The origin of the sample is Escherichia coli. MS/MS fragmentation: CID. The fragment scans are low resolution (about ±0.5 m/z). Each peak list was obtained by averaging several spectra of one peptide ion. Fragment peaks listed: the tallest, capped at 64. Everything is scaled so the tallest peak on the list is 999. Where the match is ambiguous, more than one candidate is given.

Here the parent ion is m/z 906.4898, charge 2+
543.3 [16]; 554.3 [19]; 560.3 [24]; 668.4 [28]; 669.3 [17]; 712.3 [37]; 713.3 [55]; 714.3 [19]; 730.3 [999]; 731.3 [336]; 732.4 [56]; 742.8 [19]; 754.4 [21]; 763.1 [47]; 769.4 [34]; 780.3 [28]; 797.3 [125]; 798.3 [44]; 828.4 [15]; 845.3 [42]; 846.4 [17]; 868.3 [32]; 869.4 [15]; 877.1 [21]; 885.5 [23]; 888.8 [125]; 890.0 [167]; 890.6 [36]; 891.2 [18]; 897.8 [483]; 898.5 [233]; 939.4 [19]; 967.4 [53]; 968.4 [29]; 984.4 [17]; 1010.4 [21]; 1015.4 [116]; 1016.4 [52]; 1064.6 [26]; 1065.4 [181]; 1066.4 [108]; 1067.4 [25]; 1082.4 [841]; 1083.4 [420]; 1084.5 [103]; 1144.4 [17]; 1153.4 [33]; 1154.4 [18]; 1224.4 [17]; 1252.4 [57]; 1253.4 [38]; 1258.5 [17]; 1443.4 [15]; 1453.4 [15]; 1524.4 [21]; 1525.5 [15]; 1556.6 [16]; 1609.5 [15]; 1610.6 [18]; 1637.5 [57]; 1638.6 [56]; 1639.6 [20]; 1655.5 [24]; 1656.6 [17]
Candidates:
* RVIGQNEAVDAVSNAIR (99%)
Matched intensity: 66%; Protein: Chaperone protein ClpB (clpB, P63284); Location: 569-585; Protein's organism: Escherichia coli; Order not shown by the fragments: R1-N6, S13-R17
Interpreted peaks:
560.3 y5
730.3 y7
845.3 y8
1015.4 y10
668.4 b6
797.3 b7
868.3 b8
967.4 b9
1082.4 b10
1153.4 b11
1252.4 b12
712.3 y7-18
780.3 b7-17
1065.4 b10-17
769.4 a7
731.3 y7 13C
798.3 b7 13C
846.4 y8 13C
869.4 b8 13C
968.4 b9 13C
1016.4 y10 13C
1066.4 b10-17 13C
1083.4 b10 13C
1154.4 b11 13C
1253.4 b12 13C